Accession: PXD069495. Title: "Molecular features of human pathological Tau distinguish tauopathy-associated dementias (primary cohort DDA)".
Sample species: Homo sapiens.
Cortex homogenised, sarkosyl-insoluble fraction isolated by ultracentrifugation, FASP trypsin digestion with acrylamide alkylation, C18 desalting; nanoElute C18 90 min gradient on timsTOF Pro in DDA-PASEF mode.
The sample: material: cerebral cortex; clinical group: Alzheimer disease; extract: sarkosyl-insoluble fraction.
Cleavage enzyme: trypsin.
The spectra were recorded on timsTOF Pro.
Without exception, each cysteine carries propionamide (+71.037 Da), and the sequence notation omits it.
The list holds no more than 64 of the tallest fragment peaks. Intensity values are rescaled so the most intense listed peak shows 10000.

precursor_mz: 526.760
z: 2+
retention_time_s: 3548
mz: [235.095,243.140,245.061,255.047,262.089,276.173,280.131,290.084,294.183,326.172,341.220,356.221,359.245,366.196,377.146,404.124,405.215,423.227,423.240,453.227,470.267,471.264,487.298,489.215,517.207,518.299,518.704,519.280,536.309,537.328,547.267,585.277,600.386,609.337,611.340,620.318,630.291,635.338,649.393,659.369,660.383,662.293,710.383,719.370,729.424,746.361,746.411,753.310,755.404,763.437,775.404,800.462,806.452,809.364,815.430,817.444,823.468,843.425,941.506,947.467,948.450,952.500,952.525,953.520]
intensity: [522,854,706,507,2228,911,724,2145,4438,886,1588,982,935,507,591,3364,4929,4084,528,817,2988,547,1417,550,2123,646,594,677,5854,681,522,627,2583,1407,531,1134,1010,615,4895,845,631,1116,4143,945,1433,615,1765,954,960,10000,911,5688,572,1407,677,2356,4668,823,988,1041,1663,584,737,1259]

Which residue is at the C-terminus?
K, that is, lysine.

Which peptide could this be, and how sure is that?
DCNLLEFK - 99%

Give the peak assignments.
* 262.09 = a2
* 276.17 = y2-H2O
* 290.08 = b2
* 294.18 = y2
* 341.22 = internal NLL
* 356.22 = internal LLE
* 404.12 = b3
* 405.22 = y3-H2O
* 423.23 = y3
* 489.22 = a4
* 517.21 = b4
* 518.30 = y4-H2O
* 519.28 = y4-NH3
* 536.31 = y4
* 630.29 = b5
* 649.39 = y5
* 746.41 = y6-NH3
* 763.44 = y6

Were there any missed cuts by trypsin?
None present.